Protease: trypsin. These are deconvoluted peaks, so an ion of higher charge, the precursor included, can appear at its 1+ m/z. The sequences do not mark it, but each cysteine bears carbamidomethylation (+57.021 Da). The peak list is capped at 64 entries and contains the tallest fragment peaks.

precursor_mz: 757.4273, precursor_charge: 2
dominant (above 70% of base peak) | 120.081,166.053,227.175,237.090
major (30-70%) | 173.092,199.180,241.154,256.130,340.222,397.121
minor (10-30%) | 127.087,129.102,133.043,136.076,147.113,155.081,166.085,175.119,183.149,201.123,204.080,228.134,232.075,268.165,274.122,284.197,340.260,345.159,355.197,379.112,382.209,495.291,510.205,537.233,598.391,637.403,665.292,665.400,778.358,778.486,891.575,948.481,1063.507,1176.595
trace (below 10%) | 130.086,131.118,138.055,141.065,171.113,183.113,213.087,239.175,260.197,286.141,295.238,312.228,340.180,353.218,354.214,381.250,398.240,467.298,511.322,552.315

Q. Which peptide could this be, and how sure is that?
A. LLILGGGPIGILCAM[Oxidation] - 99%

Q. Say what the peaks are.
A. C(cam) immonium at 133.043, y1 at 166.053, y2-CH4SO at 173.092, a2 at 199.180, b2 at 227.175, int. LGG at 228.134, y2 at 237.090, int. GPI at 268.165, int. ILG at 284.197, b3 at 340.260, int. LCA at 345.159, y3-H2O at 379.112, int. PIGI at 381.250, y3 at 397.121, y4 at 510.205, b10 at 891.575

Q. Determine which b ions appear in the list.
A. b2, b3 and b10.